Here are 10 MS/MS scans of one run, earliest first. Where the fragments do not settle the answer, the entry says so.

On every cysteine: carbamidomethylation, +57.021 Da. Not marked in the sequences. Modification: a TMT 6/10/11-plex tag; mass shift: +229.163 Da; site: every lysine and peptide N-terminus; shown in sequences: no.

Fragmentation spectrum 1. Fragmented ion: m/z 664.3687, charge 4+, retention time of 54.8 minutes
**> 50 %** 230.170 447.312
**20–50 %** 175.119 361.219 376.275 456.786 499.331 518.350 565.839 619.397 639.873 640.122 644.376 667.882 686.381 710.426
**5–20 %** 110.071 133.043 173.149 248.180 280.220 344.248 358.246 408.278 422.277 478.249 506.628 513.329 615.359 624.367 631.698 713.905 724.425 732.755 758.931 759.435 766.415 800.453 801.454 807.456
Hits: {"KQQS[Phospho]IAGSADSKPIDVSR": "high"}
Modified residues: phosphorylation on S4; Share of listed intensity explained: 43%; Organism: Homo sapiens
Peaks accounted for: 175.119 (y1 +R); 361.219 (y3 +VS); 686.381 (y6 +PID); 565.839 (y8++ +SK); 766.415 (y13++); 358.246 (b2++ +KQ); 422.277 (b3++ +Q); 456.786 (b4-H3PO4++); 513.329 (b5-H3PO4++); 713.905 (b10-H3PO4++); 639.873 (precursor-H3PO4++++); 230.170 (whole tag); 640.122 (precursor-H3PO4++++ 13C)

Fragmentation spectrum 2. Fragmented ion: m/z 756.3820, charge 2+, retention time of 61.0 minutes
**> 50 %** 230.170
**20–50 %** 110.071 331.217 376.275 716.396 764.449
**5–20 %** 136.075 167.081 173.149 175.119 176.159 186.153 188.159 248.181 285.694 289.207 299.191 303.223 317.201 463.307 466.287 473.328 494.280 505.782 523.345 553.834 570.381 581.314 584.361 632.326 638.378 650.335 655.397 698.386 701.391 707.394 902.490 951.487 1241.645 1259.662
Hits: {"TYSS[Phospho]PGSFK": "very high"}
Modified residues: phosphorylation on S4; Share of listed intensity explained: 48%; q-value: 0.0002; Organism: Homo sapiens
Peaks accounted for: 376.275 (y1 +K); 523.345 (y2 +F); 764.449 (y5 +PGS); 331.217 (b1 +T); 494.280 (b2 +Y); 581.314 (b3 +S); 650.335 (b4-H3PO4); 303.223 (a1); 466.287 (a2); 707.394 (precursor-H3PO4++); 136.075 (immonium Y); 230.170 (whole tag)

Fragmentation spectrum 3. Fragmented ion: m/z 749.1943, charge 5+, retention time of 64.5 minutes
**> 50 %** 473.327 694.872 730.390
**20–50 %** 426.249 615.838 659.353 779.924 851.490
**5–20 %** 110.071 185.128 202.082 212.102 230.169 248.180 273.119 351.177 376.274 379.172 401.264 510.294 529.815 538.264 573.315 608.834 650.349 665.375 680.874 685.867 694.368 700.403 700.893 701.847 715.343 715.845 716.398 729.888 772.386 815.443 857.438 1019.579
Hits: {"KVDEGAGDSAAVASGGAQTLALAGS[Phospho]PAPSGHPK": "very high"}
Modified residues: phosphorylation on S25; Share of listed intensity explained: 84%; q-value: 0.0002; Organism: Homo sapiens
Peaks accounted for: 376.274 (y1 +K); 473.327 (y2 +P); 851.490 (y6); 426.249 (y6++); 1019.579 (y8 +PA); 510.294 (y8++); 401.264 (b3++ +KVD); 529.815 (b6++ +EGA); 615.838 (b8++ +GD); 659.353 (b9++ +S); 694.872 (b10++ +A); 730.390 (b11++ +A); 779.924 (b12++ +V); 815.443 (b13++ +A); 573.315 (y10-H3PO4++); 608.834 (y11-H3PO4++); 665.375 (y12-H3PO4++); 700.893 (y13-H3PO4++); 650.349 (b9-H2O++); 685.867 (b10-H2O++); 185.128 (int LA); 202.082 (int SGG); 273.119 (int ASGG); 379.172 (int PSGH); 110.071 (immonium H); 230.169 (whole tag)

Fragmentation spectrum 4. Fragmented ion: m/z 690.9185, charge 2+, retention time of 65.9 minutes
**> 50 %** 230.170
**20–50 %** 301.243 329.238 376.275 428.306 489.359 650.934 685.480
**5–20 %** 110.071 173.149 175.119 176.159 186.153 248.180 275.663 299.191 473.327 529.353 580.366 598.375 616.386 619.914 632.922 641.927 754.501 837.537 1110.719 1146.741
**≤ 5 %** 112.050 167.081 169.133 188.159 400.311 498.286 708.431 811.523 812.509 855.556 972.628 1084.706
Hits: {"VVTS[Phospho]PVLK": "very high"}
Modified residues: phosphorylation on S4; Share of listed intensity explained: 61%; Organism: Homo sapiens
Peaks accounted for: 376.275 (y1 +K); 489.359 (y2 +L); 685.480 (y4 +PV); 329.238 (b1 +V); 428.306 (b2 +V); 529.353 (b3 +T); 754.501 (y5-H3PO4); 855.556 (y6-H3PO4); 598.375 (b4-H3PO4); 301.243 (a1); 400.311 (a2); 641.927 (precursor-H3PO4++); 230.170 (whole tag)

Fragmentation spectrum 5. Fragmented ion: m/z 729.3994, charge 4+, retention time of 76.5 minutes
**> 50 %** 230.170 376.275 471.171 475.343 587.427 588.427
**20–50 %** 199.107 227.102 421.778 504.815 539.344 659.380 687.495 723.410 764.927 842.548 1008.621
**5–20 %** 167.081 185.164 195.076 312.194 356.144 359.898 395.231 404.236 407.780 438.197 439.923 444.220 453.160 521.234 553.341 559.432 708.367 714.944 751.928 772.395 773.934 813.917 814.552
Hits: {"KPSAPS[Phospho]PPDQTPEEDLVIVK": "very high"}
Modified residues: phosphorylation on S6; Share of listed intensity explained: 81%; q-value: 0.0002; Organism: Homo sapiens
Peaks accounted for: 376.275 (y1 +K); 475.343 (y2 +V); 588.427 (y3 +I); 687.495 (y4 +V); 587.427 (b1 +K); 842.548 (b4 +PSA); 421.778 (b4++); 708.367 (b9++); 772.395 (b10++ +Q); 1008.621 (b6-H3PO4); 504.815 (b6-H3PO4++); 553.341 (b7-H3PO4++); 659.380 (b9-H3PO4++); 723.410 (b10-H3PO4++); 773.934 (b11-H3PO4++); 813.917 (b11-H2O++); 559.432 (a1); 814.552 (a4); 199.107 (int TP); 227.102 (int PE); 356.144 (int PEE); 438.197 (int PPDQ); 471.171 (int PEED); 230.170 (whole tag)

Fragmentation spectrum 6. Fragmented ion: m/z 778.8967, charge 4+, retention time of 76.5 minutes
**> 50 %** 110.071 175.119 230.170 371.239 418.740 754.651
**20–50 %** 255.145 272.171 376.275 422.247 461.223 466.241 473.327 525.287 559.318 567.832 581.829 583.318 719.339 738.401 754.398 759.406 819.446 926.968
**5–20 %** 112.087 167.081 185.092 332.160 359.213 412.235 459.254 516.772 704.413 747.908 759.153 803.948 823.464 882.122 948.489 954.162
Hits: {"ELTNRHS[Phospho]LPFSLPSQMEPRPDVPR": "moderate", "ELT[Phospho]NRHSLPFSLPSQMEPRPDVPR": "very low"}
Organism: Homo sapiens
Peaks accounted for (first sequence): 175.119 (y1 +R); 272.171 (y2 +P); 371.239 (y3 +V); 583.318 (y5 +PD); 418.740 (y7++ +PR); 926.968 (y16++); 359.213 (b1 +E); 422.247 (b5++); 255.145 (y2-NH3); 819.446 (y7-NH3); 948.489 (y8-NH3); 525.287 (b7-H3PO4++); 581.829 (b8-H3PO4++); 803.948 (b12-H3PO4++); 754.398 (precursor-H3PO4++++); 167.081 (int PS-H2O); 185.092 (int PS); 332.160 (int PFS); 466.241 (int PRPD); 110.071 (immonium H); 112.087 (immonium R-NH3); 230.170 (whole tag); 754.651 (precursor-H3PO4++++ 13C)

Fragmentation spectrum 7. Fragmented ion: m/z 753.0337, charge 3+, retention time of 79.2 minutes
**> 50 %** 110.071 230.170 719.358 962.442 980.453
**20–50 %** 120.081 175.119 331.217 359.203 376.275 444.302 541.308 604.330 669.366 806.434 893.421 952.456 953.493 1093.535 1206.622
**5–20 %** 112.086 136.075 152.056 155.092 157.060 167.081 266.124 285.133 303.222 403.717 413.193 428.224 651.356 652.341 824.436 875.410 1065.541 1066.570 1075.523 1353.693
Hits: {"TLCDSSSLLFHQIS[Phospho]PSR": "very high"}
Modified residues: phosphorylation on S14; Share of listed intensity explained: 87%; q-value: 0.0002; Organism: Homo sapiens
Peaks accounted for: 175.119 (y1 +R); 359.203 (y3 +PS); 331.217 (b1 +T); 444.302 (b2 +L); 604.330 (b3 +C); 719.358 (b4 +D); 893.421 (b6 +SS); 980.453 (b7 +S); 1093.535 (b8 +L); 1206.622 (b9 +L); 1353.693 (b10 +F); 428.224 (y4-H3PO4); 541.308 (y5-H3PO4); 669.366 (y6-H3PO4); 403.717 (y7-H3PO4++); 953.493 (y8-H3PO4); 1066.570 (y9-H3PO4); 875.410 (b6-H2O); 962.442 (b7-H2O); 1075.523 (b8-H2O); 303.222 (a1); 952.456 (a7); 1065.541 (a8); 266.124 (int HQ); 285.133 (int FH); 413.193 (int FHQ); 110.071 (immonium H); 112.086 (immonium R-NH3); 120.081 (immonium F); 230.170 (whole tag)

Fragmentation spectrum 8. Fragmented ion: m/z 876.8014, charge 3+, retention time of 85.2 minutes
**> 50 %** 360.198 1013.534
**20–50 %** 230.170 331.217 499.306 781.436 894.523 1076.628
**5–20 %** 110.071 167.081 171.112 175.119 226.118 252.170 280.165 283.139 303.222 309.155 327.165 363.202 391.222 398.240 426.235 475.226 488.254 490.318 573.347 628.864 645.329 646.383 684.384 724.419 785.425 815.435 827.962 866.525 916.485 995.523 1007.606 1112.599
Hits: {"EEPVTIS[Phospho]PFPSLQPLGHNK": "moderate", "EEPVTISPFPS[Phospho]LQPLGHNK": "very low"}
Organism: Homo sapiens
Peaks accounted for (first sequence): 490.318 (y2 +NK); 894.523 (y6); 488.254 (b2 +EE); 684.384 (b4 +PV); 785.425 (b5 +T); 1013.534 (y16-H2O++); 331.217 (a1); 426.235 (int PSLQ); 110.071 (immonium H); 230.170 (whole tag)

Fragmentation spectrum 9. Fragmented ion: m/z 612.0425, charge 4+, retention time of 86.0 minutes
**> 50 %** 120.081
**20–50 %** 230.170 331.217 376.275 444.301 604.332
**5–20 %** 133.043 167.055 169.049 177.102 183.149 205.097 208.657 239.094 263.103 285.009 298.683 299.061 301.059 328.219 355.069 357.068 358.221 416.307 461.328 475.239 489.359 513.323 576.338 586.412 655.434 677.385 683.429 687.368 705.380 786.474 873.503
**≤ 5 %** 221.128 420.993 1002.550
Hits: {"TICTFDSSGFESMS[Phospho]PIK": "very high"}
Modified residues: phosphorylation on S14; Share of listed intensity explained: 74%; Organism: Homo sapiens
Peaks accounted for: 376.275 (y1 +K); 489.359 (y2 +I); 586.412 (y3 +P); 331.217 (b1 +T); 444.301 (b2 +I); 604.332 (b3 +C); 705.380 (b4 +T); 655.434 (y4-H3PO4); 328.219 (y4-H3PO4++); 786.474 (y5-H3PO4); 873.503 (y6-H3PO4); 1002.550 (y7-H3PO4); 687.368 (b4-H2O); 416.307 (a2); 576.338 (a3); 677.385 (a4); 177.102 (int GF-CO); 205.097 (int GF); 263.103 (int FD); 120.081 (immonium F); 133.043 (immonium C(cam)); 230.170 (whole tag)

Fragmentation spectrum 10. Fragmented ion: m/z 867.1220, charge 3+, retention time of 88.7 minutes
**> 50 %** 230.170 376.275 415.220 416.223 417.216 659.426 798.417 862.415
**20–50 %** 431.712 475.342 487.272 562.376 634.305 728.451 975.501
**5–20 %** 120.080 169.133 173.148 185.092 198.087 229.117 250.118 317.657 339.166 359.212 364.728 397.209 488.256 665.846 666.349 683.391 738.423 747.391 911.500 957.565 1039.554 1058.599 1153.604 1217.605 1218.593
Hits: {"EQM[Oxidation]IDLQNLLTTQS[Phospho]PSVK": "very high"}
Modified residues: oxidation on M3 and phosphorylation on S14; Share of listed intensity explained: 62%; Organism: Homo sapiens
Peaks accounted for: 376.275 (y1 +K); 475.342 (y2 +V); 562.376 (y3 +S); 659.426 (y4 +P); 359.212 (b1 +E); 487.272 (b2 +Q); 634.305 (b3 +M[Oxidation]); 747.391 (b4 +I); 862.415 (b5 +D); 975.501 (b6 +L); 1217.605 (b8 +QN); 728.451 (y5-H3PO4); 364.728 (y5-H3PO4++); 1058.599 (y8-H3PO4); 683.391 (b4-CH4SO); 798.417 (b5-CH4SO); 911.500 (b6-CH4SO); 1039.554 (b7-CH4SO); 1153.604 (b8-CH4SO); 185.092 (int PS); 229.117 (int ID); 230.170 (whole tag)

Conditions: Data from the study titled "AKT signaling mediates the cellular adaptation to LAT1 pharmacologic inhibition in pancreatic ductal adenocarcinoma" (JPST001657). Sample: Homo sapiens. Digestion protease: trypsin. MS instrument: Q Exactive.